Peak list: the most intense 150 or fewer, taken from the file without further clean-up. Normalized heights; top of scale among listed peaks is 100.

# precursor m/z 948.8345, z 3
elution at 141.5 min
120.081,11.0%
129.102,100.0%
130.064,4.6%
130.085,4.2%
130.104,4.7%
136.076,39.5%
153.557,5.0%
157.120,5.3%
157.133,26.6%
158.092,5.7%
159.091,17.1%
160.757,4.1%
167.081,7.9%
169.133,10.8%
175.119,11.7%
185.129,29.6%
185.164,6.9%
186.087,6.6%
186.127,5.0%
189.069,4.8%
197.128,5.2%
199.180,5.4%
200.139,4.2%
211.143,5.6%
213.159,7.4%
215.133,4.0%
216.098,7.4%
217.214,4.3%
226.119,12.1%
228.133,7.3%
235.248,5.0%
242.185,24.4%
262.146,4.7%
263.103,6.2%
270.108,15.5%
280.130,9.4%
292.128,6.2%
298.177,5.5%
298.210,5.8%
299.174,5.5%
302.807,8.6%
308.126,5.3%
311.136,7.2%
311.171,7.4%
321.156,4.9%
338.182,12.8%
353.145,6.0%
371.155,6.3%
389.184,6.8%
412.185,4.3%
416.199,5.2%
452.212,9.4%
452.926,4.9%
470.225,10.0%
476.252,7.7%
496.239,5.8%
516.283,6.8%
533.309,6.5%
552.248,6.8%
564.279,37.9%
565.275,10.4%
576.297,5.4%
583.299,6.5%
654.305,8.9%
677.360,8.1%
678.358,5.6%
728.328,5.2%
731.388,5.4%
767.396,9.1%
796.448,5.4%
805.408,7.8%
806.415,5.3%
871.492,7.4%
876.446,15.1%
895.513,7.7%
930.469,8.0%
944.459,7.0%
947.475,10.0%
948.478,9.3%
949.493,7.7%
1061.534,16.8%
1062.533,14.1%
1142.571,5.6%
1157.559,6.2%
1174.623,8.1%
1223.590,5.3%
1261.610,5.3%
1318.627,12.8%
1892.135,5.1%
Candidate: KLYQPQDATTNPSLILNAAQIPEYR
Confidence: fairly confident
Chemical formula: C127H202N34O40; Cleavages seen: 10 of 24; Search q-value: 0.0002; Protein: Transaldolase (tal, B4F2V2); Precursor neutral mass: 2843.482 Da
Fragment ions:
136.076,immonium Y
158.092,y1-NH3
175.119,y1
242.185,b2
298.177,int PSL
321.156,y2-NH3
338.182,y2
389.184,int YQP
412.185,int PQDA
516.283,b4-NH3
533.309,b4
564.279,y4
565.275,b10-NH3^2
677.360,y5
678.358,y5 isotope
805.408,y6
806.415,y6 isotope
876.446,y7
930.469,y8-NH3
1061.534,y9
1062.533,y9 isotope
1174.623,y10

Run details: Species in the dataset: Candida albicans and Proteus mirabilis HI4320. Sample conditions: strain: HI4320; medium: KBM cell culture medium; treatment: none (unconditioned medium); time: 5 h. Digestion enzyme: trypsin. MS used: Q Exactive HF.